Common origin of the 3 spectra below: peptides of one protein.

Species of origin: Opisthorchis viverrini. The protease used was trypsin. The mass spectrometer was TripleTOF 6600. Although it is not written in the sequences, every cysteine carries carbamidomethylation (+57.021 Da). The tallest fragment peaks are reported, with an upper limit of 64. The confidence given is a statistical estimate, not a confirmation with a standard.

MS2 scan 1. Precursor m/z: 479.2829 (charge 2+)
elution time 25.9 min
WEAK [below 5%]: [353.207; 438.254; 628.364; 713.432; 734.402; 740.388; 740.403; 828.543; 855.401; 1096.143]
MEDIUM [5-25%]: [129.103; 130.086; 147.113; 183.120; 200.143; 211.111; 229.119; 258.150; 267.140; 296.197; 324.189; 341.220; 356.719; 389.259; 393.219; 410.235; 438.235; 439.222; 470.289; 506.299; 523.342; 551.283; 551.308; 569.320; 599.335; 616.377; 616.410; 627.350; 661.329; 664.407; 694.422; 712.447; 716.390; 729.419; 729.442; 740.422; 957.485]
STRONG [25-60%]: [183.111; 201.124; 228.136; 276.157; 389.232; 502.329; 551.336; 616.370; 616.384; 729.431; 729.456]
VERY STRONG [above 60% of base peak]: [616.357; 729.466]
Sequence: EVLNILEK
Probability correct: 99%
Fragment annotation: y1 147.113; y2 276.157; y4 502.329; y5 616.370; y6 729.456; b2 229.119; y1-18 129.103; y1-17 130.086; y2-18 258.150; y5-17 599.335; y6-17^2 356.719; b2-18 211.111; b3-18 324.189; b4-18 438.235; b4-17 439.222; b6-18 664.407; a2 201.124; internal LNI 341.220

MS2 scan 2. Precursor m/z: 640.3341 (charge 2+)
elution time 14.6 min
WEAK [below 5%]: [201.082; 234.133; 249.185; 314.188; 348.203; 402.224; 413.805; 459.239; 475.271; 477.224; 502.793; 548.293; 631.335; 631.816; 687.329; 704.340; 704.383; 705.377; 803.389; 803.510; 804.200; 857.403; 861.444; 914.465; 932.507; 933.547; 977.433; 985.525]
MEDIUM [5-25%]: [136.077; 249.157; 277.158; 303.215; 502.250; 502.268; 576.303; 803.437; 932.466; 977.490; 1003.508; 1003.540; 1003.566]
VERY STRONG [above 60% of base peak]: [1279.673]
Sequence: YLAEVQTGDKR
Probability correct: 99%
Fragment annotation: y2 303.215; y4 475.271; y7 803.437; y7^2 402.224; y8 932.466; y9 1003.508; y9^2 502.268; b2 277.158; b5 576.303; y8-18 914.465; y9-18 985.525; b6-17 687.329; a2 249.157; precursor-18^2 631.335; precursor-17^2 631.816; precursor 1279.673; imm Y 136.077

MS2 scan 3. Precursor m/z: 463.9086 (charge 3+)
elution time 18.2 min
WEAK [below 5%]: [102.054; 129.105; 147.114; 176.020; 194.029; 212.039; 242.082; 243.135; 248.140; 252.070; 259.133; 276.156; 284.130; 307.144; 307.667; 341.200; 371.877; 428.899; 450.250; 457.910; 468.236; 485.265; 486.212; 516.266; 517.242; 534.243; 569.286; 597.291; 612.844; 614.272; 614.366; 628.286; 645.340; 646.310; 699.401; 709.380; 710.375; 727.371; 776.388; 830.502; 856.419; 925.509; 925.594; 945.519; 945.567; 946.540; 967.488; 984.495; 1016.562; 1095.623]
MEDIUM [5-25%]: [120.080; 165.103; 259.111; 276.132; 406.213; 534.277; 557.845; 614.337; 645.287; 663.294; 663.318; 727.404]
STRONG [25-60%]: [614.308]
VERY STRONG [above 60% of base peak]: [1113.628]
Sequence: KIENELEQVCK
Probability correct: 99%
Fragment annotation: y1 147.114; y2 307.144; y3 406.213; y4 534.277; y5 663.318; y6 776.388; b4 485.265; b4^2 243.135; b5 614.308; b5^2 307.667; b6 727.404; b8 984.495; y4-17 517.242; b5-17 597.291; b6-18 709.380; b6-17 710.375; b8-17 967.488; a6 699.401; precursor-18^3 457.910; imm E 102.054

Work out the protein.
14-3-3 domain-containing protein (T265_06616, A0A074ZFH9).

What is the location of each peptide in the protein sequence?
KIENELEQVCK (219-229), EVLNILEK (230-237), YLAEVQTGDKR (262-272).

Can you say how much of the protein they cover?
The protein has 466 residues and they cover 30 of them (6%).